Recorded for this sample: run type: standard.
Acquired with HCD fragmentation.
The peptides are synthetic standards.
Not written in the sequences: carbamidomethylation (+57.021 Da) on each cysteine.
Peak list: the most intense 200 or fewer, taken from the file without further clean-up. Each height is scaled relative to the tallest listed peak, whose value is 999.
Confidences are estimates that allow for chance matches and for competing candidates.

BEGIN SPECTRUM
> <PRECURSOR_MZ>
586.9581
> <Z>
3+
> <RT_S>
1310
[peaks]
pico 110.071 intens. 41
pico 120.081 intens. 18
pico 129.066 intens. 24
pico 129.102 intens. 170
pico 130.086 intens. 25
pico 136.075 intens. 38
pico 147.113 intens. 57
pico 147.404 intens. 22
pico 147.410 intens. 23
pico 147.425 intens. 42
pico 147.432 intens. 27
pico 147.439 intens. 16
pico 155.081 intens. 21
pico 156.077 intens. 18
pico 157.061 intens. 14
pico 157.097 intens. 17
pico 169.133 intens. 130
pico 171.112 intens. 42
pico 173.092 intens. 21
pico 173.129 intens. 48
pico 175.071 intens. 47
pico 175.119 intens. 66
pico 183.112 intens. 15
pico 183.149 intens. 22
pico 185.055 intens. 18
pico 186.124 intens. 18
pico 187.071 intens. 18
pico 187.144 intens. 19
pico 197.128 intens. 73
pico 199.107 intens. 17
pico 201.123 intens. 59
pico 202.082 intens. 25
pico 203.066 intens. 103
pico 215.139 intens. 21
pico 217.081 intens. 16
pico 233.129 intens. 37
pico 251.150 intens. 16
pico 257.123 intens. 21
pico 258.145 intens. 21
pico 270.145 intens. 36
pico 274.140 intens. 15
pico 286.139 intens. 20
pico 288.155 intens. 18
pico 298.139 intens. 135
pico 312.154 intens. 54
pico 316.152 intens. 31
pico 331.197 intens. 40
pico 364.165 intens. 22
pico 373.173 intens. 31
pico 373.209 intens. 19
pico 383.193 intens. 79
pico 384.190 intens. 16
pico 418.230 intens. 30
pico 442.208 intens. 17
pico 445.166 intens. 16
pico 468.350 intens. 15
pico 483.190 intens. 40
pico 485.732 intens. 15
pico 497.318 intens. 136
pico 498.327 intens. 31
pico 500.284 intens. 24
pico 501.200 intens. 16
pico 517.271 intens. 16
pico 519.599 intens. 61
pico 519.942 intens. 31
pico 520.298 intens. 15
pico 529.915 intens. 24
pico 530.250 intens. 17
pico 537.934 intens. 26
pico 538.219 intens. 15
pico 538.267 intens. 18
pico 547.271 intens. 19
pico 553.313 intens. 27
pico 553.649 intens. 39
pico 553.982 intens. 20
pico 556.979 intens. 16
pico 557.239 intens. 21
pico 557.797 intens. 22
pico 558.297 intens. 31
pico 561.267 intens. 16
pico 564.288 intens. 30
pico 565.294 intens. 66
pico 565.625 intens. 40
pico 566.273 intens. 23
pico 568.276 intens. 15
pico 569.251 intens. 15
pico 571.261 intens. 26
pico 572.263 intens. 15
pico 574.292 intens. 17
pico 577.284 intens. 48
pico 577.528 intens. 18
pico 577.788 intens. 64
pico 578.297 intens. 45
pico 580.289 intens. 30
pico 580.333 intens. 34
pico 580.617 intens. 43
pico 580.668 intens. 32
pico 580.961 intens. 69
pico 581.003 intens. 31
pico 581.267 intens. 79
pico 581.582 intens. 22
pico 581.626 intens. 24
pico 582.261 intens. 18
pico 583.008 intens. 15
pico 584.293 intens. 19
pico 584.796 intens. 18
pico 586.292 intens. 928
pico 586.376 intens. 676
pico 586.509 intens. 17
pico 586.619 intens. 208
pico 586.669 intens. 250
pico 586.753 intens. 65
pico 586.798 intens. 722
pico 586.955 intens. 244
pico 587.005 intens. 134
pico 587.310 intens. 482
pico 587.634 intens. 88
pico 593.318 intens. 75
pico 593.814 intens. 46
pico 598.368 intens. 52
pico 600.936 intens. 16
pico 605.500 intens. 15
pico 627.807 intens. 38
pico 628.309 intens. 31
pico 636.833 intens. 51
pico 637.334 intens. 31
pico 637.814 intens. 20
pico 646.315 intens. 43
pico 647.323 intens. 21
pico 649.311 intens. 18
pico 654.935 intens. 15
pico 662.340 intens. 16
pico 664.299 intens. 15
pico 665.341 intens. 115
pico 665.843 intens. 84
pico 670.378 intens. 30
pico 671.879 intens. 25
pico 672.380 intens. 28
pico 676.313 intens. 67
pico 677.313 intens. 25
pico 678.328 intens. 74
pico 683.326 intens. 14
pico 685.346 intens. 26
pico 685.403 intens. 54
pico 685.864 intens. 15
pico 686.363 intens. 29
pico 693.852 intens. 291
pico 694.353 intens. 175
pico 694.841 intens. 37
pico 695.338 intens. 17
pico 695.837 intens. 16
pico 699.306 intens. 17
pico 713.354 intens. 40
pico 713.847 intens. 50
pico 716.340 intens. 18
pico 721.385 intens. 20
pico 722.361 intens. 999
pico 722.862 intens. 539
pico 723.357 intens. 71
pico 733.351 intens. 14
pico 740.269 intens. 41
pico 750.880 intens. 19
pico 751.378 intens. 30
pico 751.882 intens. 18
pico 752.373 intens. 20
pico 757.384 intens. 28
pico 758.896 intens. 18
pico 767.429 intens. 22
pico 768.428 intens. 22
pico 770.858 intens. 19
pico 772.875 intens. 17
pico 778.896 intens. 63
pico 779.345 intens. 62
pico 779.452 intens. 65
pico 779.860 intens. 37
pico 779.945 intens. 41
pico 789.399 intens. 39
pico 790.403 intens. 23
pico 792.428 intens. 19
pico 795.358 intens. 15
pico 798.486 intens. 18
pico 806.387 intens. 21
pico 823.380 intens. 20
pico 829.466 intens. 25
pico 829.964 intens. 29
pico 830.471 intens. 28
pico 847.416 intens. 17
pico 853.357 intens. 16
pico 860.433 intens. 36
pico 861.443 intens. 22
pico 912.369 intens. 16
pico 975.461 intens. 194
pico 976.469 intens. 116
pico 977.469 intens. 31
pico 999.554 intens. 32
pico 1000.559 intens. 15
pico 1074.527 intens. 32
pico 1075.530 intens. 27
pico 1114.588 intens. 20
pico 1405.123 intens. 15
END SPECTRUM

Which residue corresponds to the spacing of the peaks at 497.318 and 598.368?
Peak-to-peak difference 101.050; matches threonine (T), residue mass 101.048.

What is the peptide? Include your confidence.
DSLGGGSADSNLSTPPKR
Match confidence: 0.99

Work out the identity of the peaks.
171.112 is internal LG, 173.129 is internal SL-CO, 175.071 is a2, 175.119 is y1, 183.112 is internal SL-H2O, 185.055 is b2-H2O, 187.071 is internal AD, 199.107 is internal TP, 201.123 is internal SL, 202.082 is internal SN, 203.066 is b2, 258.145 is internal SLG, 286.139 is internal STP, 288.155 is a3, 298.139 is b3-H2O, 316.152 is b3, 373.173 is b4, 383.193 is internal STPP, 497.318 is y4, 500.284 is y9(2+), 557.797 is y10(2+), 580.961 is prec-H2O(3+), 586.955 is prec(3+), 593.318 is y11(2+), 593.814 is y11(2+) isotope, 598.368 is y5, 636.833 is y12(2+), 637.334 is y12(2+) isotope, 665.341 is y13(2+), 665.843 is y13(2+) isotope, 685.346 is y14-NH3(2+), 685.403 is y6, 693.852 is y14(2+), 694.353 is y14(2+) isotope, 713.354 is y15-H2O(2+), 713.847 is y15-NH3(2+), 722.361 is y15(2+), 722.862 is y15(2+) isotope, 778.896 is y16(2+), 798.486 is y7, 999.554 is y9, 1000.559 is y9 isotope, 1114.588 is y10

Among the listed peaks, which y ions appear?
y1, y4, y5, y6, y7, y9, y10, y11, y12, y13, y14, y15 and y16.